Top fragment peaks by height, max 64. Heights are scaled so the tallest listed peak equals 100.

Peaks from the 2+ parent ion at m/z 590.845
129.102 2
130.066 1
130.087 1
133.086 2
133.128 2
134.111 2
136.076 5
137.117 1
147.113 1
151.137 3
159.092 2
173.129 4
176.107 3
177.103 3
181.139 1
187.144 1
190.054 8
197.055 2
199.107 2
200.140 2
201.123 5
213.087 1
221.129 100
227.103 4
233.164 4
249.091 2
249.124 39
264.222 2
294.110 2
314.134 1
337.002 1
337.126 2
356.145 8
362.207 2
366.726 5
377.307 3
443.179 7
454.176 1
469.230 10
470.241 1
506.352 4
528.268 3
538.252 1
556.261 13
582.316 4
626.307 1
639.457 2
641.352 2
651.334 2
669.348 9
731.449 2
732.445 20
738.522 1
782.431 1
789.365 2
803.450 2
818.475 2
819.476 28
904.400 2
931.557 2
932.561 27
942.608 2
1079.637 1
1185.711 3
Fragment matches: 151.137 y1 +K(+4), 264.222 y2 +I, 377.307 y3 +L, 506.352 y4 +E, 732.445 y6 +PE, 366.726 y6++, 819.476 y7 +S, 932.561 y8 +I, 1079.637 y9 +F, 249.124 b2 +TF, 362.207 b3 +I, 133.128 y1-H2O, 134.111 y1-NH3, 221.129 a2, 173.129 int. IS-CO, 199.107 int. PE-CO, 201.123 int. IS, 227.103 int. PE, 314.134 int. SPE, 356.145 int. PEE, 443.179 int. SPEE, 469.230 int. PEEL, 582.316 int. PEELI
Candidate peptides:
* TFISPEELIK(+4) (0.99)
Modified residues: a SILAC label on K10; Elemental formula: C55H85[2H]4N11O17; Monoisotopic mass: 1179.6689 Da; Explained intensity: 73%; Bond coverage: 8 of 9; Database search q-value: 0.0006; Protein's organism: Homo sapiens; Residues the ladder does not order: P5-E6

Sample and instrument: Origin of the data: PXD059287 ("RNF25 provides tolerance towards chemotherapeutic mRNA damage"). The specimen is from Homo sapiens. Recorded for this sample: strain: HAP1; material: cells; dose: 5 µM; time: 4 hours; extract: diGly (ubiquitin remnant) peptide enrichment. The protease used was trypsin. MS instrument: Q Exactive Plus | fragmentation: HCD.